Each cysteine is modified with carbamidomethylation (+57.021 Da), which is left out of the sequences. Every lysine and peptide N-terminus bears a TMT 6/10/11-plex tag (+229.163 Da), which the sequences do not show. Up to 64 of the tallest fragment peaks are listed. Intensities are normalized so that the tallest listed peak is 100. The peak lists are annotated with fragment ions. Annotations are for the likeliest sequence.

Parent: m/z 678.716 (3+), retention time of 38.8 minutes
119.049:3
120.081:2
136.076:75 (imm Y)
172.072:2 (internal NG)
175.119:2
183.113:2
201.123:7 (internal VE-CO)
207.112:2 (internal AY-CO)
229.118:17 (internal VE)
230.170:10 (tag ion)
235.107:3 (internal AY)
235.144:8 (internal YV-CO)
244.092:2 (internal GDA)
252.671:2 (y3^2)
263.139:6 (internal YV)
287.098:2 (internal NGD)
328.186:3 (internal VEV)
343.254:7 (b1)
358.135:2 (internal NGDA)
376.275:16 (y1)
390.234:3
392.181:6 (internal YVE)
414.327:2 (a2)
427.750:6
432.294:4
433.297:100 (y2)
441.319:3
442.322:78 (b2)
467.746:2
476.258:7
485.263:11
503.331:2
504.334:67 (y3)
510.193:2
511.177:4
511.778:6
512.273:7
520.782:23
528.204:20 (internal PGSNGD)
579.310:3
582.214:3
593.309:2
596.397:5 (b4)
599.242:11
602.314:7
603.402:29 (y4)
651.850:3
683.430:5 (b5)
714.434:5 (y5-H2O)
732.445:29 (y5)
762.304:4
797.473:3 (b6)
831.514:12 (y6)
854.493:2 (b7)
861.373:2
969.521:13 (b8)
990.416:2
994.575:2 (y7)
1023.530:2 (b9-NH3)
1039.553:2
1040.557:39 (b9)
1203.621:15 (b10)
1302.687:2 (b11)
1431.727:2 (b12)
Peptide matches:
#1 IVPGSNGDAYVEVAGK: 99%
Modified residues: only the fixed ones; Bond coverage: 14 of 15; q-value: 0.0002; Source protein: Chaperone protein DnaK (dnaK, A0A6P1ZEN0); Organism: Oceanidesulfovibrio marinus

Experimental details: Species: Oceanidesulfovibrio marinus. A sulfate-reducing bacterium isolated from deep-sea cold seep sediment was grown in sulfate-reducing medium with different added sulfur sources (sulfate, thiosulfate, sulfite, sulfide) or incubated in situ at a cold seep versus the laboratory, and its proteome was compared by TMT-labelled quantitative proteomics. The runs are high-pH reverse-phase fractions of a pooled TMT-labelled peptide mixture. Recorded for this sample: run type: fraction series; strain: CS1; material: cells. The proteins were cleaved with trypsin. MS2 spectra: HCD, acquired on Q Exactive Plus.